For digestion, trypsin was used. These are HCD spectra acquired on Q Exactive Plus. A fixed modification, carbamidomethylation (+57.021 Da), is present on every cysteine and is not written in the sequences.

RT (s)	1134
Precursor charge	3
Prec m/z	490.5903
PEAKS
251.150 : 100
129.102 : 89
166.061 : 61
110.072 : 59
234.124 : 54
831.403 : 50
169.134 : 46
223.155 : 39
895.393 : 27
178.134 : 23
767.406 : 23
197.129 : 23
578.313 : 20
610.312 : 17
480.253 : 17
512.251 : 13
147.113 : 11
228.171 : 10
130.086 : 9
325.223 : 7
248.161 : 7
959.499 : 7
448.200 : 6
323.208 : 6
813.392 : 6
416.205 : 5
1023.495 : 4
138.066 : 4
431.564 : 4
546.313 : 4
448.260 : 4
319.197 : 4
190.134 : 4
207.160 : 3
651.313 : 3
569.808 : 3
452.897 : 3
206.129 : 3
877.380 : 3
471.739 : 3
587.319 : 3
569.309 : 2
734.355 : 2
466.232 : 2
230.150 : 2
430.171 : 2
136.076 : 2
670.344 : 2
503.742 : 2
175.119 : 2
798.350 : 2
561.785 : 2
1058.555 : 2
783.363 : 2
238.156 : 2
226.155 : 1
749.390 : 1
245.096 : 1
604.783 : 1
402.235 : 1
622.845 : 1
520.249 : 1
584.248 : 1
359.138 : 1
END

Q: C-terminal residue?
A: Lysine, symbol K.

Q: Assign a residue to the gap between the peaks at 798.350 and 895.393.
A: The spacing of 97.043 matches proline (P), whose residue mass is 97.053.

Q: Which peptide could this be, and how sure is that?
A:
1. LHPVKPM(ox)NAM(ox)ATK (prob. 99%)

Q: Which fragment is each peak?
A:
110.072 imm(H)
129.102 y1-H2O
130.086 y1-NH3
147.113 y1
223.155 a2
230.150 y2-H2O
248.161 y2
251.150 b2
319.197 y3
325.223 internal PVK
359.138 internal PM(ox)N
402.235 y4-CH4SO
416.205 y8-CH4SO^2
448.200 y8^2
452.897 y12^3
466.232 y4
480.253 y9-CH4SO^2
503.742 y9-NH3^2
512.251 y9^2
520.249 y5-NH3
561.785 y10^2
569.309 internal PVKPM(ox)
578.313 y11-CH4SO^2
610.312 y11^2
651.313 y6
798.350 y7
831.403 y8-CH4SO
895.393 y8
959.499 y9-CH4SO
1023.495 y9